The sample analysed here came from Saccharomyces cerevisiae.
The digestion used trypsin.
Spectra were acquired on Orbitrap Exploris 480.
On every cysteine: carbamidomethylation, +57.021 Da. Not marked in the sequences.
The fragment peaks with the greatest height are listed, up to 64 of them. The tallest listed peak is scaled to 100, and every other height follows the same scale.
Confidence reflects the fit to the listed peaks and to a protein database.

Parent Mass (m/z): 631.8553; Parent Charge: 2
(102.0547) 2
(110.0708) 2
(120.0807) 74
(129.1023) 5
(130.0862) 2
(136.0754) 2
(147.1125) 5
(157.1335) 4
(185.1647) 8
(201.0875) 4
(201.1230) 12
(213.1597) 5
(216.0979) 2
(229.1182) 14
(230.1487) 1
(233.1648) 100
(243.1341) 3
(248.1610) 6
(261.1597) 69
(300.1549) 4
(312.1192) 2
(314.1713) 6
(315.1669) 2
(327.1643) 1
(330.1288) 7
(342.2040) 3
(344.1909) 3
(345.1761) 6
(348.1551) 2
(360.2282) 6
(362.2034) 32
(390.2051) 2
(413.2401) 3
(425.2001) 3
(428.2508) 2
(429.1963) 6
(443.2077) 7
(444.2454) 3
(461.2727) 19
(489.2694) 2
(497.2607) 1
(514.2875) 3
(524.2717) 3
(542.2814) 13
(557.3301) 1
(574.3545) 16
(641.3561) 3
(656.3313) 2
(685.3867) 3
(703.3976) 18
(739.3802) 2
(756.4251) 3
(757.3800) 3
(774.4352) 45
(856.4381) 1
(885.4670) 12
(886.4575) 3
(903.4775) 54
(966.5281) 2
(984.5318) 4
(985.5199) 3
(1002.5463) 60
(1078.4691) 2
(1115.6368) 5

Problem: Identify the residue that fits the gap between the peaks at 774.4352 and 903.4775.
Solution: The peaks are 129.0423 apart, matching glutamate (E) with residue mass 129.0426.

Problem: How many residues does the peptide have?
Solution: Peptide length = 11 residues.

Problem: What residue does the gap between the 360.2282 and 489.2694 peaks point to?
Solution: A gap of 129.0412 fits glutamate (E), residue mass 129.0426.

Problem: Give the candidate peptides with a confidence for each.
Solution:
1. FLVEAELVNTK [confident]

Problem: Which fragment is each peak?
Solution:
147.1125	y1 +K
248.1610	y2 +T
362.2034	y3 +N
461.2727	y4 +V
574.3545	y5 +L
703.3976	y6 +E
774.4352	y7 +A
903.4775	y8 +E
1002.5463	y9 +V
1115.6368	y10 +L
261.1597	b2 +FL
360.2282	b3 +V
489.2694	b4 +E
129.1023	y1-H2O
130.0862	y1-NH3
230.1487	y2-H2O
344.1909	y3-H2O
345.1761	y3-NH3
444.2454	y4-NH3
557.3301	y5-NH3
685.3867	y6-H2O
756.4251	y7-H2O
885.4670	y8-H2O
886.4575	y8-NH3
984.5318	y9-H2O
985.5199	y9-NH3
233.1648	a2
185.1647	int. LV-CO
201.0875	int. EA
201.1230	int. VE-CO
213.1597	int. LV
216.0979	int. NT
229.1182	int. VE
243.1341	int. EL
300.1549	int. VEA
312.1192	int. EAE-H2O
314.1713	int. AEL
315.1669	int. VNT
330.1288	int. EAE
342.2040	int. LVE
413.2401	int. LVEA
428.2508	int. LVNT
429.1963	int. VEAE
102.0547	imm(E)
120.0807	imm(F)

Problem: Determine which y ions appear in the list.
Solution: y1, y2, y3, y4, y5, y6, y7, y8, y9 and y10.

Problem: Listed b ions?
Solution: b2, b3 and b4.

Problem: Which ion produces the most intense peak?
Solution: The ion at m/z 233.1648 is a2, corresponding to the first 2 residues (FL), charge 1+, minus CO.

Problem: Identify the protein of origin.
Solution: Mitochondrial inner membrane m-AAA protease component YTA10 (AFG3, P39925), residues 172 to 182.